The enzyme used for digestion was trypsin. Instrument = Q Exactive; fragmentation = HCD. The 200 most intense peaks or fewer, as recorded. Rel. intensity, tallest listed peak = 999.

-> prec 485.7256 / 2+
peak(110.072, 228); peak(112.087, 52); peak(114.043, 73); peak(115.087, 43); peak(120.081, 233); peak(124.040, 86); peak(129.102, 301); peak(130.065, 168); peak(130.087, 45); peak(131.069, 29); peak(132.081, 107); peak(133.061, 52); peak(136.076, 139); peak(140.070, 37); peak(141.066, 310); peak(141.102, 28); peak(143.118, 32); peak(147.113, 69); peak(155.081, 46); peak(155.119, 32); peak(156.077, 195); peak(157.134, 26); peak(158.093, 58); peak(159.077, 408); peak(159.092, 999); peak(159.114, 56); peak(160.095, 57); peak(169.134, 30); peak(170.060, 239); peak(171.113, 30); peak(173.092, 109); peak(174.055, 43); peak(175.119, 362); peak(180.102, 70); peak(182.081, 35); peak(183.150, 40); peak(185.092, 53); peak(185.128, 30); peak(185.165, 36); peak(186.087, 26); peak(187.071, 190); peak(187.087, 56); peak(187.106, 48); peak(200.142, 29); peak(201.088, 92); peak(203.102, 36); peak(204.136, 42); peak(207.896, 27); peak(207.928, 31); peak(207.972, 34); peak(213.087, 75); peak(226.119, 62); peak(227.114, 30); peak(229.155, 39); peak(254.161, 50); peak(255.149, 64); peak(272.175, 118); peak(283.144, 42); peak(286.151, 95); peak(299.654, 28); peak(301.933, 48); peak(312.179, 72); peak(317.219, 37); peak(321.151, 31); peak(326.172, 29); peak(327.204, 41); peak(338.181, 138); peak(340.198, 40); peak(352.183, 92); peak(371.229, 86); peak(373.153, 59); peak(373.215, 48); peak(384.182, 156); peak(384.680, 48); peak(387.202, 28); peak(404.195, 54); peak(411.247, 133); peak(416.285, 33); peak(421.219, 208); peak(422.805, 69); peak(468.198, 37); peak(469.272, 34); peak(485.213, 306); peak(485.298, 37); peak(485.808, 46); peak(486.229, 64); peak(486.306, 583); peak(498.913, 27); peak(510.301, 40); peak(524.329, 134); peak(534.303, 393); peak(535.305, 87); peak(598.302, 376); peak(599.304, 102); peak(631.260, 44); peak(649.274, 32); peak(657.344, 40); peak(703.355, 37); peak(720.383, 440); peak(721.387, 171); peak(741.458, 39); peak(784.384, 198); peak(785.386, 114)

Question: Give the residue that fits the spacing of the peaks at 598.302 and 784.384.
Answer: Gap 186.082: tryptophan (W), residue mass 186.079.

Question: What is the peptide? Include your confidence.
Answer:
* GEWLM(ox)YR	very likely, 85%
* anything else	long shot, 15%

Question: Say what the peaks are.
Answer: imm. W at 159.092; y5-CH4SO at 720.383; a2 at 159.077; y4-CH4SO at 534.303; y4 at 598.302; y1 at 175.119; y3-CH4SO at 421.219; y5 at 784.384; b2 at 187.071; y5-CH4SO M+1 at 721.387; y5-NH3²⁺ at 384.182; imm. Y at 136.076; y2 at 338.181; y5 M+1 at 785.386; y4 M+1 at 599.304; y4-CH4SO M+1 at 535.305; b3 at 373.153; y1-NH3 at 158.093; imm. W M+1 at 160.095; imm. R-NH3 at 112.087; y5-NH3²⁺ M+1 at 384.680; y3-NH3 at 468.198; y2-NH3 at 321.151; y4²⁺ at 299.654

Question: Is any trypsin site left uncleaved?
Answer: No site was missed.